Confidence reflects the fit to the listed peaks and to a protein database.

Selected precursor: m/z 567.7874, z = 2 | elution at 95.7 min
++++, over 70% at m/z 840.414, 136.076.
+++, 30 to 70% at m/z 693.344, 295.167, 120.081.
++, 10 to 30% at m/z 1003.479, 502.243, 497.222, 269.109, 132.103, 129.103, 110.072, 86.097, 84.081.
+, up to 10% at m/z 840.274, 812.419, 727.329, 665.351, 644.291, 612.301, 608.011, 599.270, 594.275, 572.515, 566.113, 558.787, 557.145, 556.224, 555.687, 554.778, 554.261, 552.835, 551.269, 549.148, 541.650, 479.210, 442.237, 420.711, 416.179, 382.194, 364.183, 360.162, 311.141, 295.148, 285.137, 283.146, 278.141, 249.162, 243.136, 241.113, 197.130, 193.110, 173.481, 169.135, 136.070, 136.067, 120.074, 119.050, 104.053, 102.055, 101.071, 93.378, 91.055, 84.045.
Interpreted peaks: 132.103 y1 | 295.167 y2 | 442.237 y3 | 269.109 b2 | 382.194 b3 | 497.222 b4 | 594.275 b5 | 693.344 b6 | 840.414 b7 | 420.711 b7²⁺ | 1003.479 b8 | 502.243 b8²⁺ | 364.183 b3-H2O | 479.210 b4-H2O | 241.113 a2 | 665.351 a6 | 812.419 a7 | 558.787 p-H2O²⁺ | 169.135 internal-PV-CO | 197.130 internal-PV | 283.146 internal-FY-CO | 311.141 internal-FY | 360.162 internal-MLD | 86.097 imm. L/I | 104.053 imm. M | 110.072 imm. H | 120.081 imm. F | 136.076 imm. Y
Candidate: HMLDPVFYL
P(correct): 0.99
Could also be: nothing close
Modifications: none
Precursor mass error: +2.0 ppm
Backbone bonds with an ion: 7 of 8
From protein: Phospholipid-transporting ATPase VD (ATP10D, Q9P241)
Neutral mass: 1133.560 Da
Residues the ladder does not order: H1-M2

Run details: The sample originates from Homo sapiens. The sample: run type: fraction series; strain: SK-N-MC expressing HLA-A*02:01; material: cells; health: Ewing sarcoma; treatment: interferon gamma; dose: 100 IU/mL; time: 24 h; extract: HLA class I peptides (bb7.2 immunoprecipitation); fraction: 10. Was there a digestion step? No, the peptides were measured without protease treatment. Precursors were fragmented using HCD; instrument: Orbitrap Fusion.